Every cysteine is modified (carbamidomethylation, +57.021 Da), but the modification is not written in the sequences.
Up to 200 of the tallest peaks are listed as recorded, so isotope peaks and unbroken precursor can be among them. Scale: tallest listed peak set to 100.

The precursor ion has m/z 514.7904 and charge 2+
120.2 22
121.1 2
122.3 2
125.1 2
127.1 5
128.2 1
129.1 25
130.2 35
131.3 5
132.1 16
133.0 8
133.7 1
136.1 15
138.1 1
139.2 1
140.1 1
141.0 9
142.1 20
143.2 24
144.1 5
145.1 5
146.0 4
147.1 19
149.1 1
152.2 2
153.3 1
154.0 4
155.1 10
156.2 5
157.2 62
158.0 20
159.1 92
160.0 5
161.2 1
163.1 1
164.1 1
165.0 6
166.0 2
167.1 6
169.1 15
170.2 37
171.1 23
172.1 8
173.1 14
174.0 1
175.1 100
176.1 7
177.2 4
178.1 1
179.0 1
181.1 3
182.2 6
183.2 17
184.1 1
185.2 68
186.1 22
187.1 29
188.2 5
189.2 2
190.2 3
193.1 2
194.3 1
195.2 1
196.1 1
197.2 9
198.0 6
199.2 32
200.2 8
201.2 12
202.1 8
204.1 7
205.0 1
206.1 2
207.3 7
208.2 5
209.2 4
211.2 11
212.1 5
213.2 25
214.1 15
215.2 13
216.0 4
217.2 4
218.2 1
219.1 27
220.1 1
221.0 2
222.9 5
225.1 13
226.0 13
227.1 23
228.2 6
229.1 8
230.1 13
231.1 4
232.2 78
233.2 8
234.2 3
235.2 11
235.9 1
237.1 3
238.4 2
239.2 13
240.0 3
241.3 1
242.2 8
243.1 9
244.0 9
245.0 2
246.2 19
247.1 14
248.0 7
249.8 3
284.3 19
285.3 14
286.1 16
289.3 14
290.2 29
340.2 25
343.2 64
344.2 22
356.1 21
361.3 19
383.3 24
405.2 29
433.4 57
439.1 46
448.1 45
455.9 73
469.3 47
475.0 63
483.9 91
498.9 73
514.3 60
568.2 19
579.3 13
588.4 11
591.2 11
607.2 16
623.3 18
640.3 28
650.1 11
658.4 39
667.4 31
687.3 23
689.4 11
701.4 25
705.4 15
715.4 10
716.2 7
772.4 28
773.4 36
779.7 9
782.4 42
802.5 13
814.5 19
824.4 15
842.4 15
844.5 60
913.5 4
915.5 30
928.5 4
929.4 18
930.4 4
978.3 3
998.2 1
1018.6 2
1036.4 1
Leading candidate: LAADGLIEAR [90%]
Chemical formula: C44H77N13O15
From protein: PadR-like family transcriptional regulator (MSMEI_6427, I7FVB3)
Residues: 47-56
Protein's organism: Mycolicibacterium smegmatis
Residues the ladder does not order: G5-E8
Peak labels: 175.1: y1, 185.2: b2, 343.2: a4, 157.2: a2, 844.5: y8, 658.4: y6, 773.4: y7, 915.5: y9, 246.2: y2, 229.1: y2-NH3, 167.1: b2-H2O

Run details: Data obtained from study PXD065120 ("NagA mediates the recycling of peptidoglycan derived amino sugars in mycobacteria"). Biological source: Mycolicibacterium smegmatis. Experimental condition: material: whole cells; medium: Middlebrook 7H9; time: mid-exponential phase (OD600 0.8); genotype: wild type. Proteins were digested with trypsin. Data were collected on Orbitrap Fusion. Fragments were measured at unit resolution, so match them within 0.5 m/z.